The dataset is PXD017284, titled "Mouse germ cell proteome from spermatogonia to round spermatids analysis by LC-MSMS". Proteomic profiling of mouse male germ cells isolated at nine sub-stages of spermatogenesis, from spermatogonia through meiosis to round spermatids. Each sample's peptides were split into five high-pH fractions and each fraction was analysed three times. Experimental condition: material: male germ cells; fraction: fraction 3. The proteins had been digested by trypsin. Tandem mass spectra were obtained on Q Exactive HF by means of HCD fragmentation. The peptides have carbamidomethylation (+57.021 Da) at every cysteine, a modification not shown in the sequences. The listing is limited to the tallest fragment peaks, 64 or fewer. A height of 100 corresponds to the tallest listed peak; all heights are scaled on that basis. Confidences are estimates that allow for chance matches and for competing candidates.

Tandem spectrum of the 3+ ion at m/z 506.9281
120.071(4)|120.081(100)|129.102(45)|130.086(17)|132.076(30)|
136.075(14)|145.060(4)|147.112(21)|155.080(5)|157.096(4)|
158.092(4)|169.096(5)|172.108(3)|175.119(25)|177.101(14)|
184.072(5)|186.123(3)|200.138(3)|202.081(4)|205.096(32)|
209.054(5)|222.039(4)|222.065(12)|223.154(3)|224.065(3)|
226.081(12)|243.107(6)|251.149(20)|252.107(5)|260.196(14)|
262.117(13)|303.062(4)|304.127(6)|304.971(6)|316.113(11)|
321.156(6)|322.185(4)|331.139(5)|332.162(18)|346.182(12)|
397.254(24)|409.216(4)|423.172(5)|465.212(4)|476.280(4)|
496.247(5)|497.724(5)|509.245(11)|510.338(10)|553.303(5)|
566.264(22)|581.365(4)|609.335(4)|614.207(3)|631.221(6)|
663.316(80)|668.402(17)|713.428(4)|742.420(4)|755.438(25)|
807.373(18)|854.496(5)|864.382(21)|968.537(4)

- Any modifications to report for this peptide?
  No.

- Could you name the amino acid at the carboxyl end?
  Lysine, written K.

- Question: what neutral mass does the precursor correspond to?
  1517.762 Da, which is the difference m/z − 1.00728 multiplied by 3.

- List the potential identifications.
    NQGNHNVSSAIHLK - confident

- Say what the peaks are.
    147.11 y1
  260.20 y2
  397.25 y3
  510.34 y4
  668.40 y6
  755.44 y7
  854.50 y8
  968.54 y9
  553.30 y10^2
  243.11 b2
  129.10 y1-H2O
  130.09 y1-NH3
  226.08 b2-NH3

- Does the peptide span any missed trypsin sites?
  None.

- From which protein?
  MAGE family member B11 (Mageb11, G3UW88), residues 298 to 311.